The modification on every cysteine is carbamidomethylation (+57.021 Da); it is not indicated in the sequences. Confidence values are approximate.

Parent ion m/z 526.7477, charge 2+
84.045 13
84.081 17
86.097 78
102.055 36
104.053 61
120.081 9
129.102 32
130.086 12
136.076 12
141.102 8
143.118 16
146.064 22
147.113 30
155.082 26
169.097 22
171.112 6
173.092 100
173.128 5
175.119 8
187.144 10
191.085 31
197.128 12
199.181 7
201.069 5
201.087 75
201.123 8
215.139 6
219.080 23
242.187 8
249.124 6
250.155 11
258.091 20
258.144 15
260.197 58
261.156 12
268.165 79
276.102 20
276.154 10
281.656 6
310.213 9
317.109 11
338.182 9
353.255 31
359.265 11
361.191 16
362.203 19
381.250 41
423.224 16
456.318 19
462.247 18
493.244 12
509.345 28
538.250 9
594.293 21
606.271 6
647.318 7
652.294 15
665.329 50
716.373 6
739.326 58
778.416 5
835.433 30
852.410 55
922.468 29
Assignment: AELSNDFEK [near certain, 99%]
Molecular formula: C45H69N11O18
Theoretical neutral mass: 1051.4822 Da
Backbone bonds with an ion: 7 of 8
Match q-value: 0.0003
Protein match: 4-diphosphocytidyl-2-C-methyl-D-erythritol kinase (ispE, D8DST5)
Position in protein: 213-221
Species: Segatella baroniae
Observed mass: 1051.481 Da
Labelled peaks:
  84.045 Imm-E-H2O
  84.081 Imm-K-NH3
  86.097 Imm-L/I
  102.055 Imm-E
  120.081 Imm-F
  129.102 y1-H2O+
  130.086 y1-NH3+
  147.113 y1+
  173.092 a2+
  201.087 b2+
  258.144 y2-H2O+
  276.154 y2+
  317.109 int. SND
  423.224 y3+
  538.250 y4+
  652.294 y5+
  739.326 y6+
  852.410 y7+

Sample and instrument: The sample originates from Segatella baroniae B14. Recorded for this sample: strain: B14; material: cells; medium: M2-B. Protease: trypsin. Precursors were fragmented using HCD; instrument: Q Exactive HF.